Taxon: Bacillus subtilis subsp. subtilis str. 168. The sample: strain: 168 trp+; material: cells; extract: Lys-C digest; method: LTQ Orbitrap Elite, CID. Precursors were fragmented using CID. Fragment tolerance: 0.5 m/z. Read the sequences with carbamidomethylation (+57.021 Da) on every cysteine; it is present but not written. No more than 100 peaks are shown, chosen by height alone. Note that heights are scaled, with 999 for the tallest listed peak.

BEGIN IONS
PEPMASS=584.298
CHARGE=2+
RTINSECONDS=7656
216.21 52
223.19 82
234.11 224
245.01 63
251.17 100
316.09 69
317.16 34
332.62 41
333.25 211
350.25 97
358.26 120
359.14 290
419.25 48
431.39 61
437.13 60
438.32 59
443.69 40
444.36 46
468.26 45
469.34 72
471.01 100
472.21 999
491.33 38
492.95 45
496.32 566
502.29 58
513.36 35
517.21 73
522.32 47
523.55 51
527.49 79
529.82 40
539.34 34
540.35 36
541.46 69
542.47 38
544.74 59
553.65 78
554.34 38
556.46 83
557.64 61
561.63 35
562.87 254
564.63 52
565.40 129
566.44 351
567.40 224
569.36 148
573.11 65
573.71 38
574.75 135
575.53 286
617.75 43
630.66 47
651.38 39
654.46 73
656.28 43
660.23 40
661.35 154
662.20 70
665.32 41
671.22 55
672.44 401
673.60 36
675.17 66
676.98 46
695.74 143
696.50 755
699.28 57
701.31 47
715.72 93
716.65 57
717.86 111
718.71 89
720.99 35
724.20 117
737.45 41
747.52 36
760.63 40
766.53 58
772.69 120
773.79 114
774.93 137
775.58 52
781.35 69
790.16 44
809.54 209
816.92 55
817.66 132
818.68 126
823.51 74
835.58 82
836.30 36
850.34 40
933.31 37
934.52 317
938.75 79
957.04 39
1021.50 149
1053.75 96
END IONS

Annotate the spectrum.
y2 +SK = 234.11, y3 +V = 333.25, y4 +Y = 496.32, y6 +LS = 696.50, y7 +L = 809.54, b3 +[+43.0058]-ADE = 359.14, b4 +L = 472.21, b6 +LS = 672.44, b8 +YV = 934.52, b9 +S = 1021.50, y2-H2O = 216.21, precursor-H2O^2 = 575.53, b6+i = 673.60

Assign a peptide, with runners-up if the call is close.
[+43.0058]-ADELLSYVSK
Probability: 90%
Runners-up: none

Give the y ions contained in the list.
y2, y3, y4, y6 and y7.

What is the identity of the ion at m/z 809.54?
The ion y7 gives the peak at m/z 809.54; it corresponds to the last 7 residues (LLSYVSK), charge 1+.

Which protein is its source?
L-asparaginase 1 (ansA, P26900), residues 28 to 37.